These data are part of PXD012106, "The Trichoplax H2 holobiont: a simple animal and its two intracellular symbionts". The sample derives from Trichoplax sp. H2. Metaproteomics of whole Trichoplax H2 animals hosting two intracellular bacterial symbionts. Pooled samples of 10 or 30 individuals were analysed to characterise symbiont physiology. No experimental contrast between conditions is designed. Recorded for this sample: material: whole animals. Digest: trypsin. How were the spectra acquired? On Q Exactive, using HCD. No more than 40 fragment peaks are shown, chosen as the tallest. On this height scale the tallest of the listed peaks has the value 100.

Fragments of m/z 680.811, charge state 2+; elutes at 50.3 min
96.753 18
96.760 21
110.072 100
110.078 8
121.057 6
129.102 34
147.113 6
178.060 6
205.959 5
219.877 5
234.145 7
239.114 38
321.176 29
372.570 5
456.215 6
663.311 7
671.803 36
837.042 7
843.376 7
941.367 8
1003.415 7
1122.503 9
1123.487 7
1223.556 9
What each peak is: {"y1": 147.11, "y2": 234.15, "y3": 321.18, "y10": 1122.50, "y11": 1223.56, "b2": 239.11, "b8": 941.37, "y1-H2O": 129.10, "parent-H2O++": 671.80, "imm(H)": 110.07}
Likeliest peptide: HTC(+57.02)DLAENVSSK
Posterior probability: 0.99
Mods: carbamidomethylation on C3 | Molecular formula: C54H89N17O22S | Backbone bonds with an ion: 6 of 11 | Precursor neutral mass: 1359.607 Da